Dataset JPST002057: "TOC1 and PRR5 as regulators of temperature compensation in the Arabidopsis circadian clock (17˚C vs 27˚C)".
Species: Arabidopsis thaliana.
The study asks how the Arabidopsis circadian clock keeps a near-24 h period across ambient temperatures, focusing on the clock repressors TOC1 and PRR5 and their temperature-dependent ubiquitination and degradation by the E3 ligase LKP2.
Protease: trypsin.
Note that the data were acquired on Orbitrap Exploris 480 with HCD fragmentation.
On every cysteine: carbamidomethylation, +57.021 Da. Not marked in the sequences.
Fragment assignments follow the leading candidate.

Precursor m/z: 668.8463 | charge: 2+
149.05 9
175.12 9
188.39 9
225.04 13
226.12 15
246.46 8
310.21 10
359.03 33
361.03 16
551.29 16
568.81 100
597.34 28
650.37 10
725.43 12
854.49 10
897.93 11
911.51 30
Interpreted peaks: y1 +R (175.12), y5 (597.34), y6 +K (725.43), y10++ (568.81), int. PQ (226.12)
Sequence: EAPQGEKPEPVR - 0.99
PTMs: none
Molecular formula: C57H93N17O20
Theoretical neutral mass: 1335.6783 Da
Explained intensity: 48%
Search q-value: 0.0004
Stretches of unproven order: E1-A2, P3-E6, P8-V11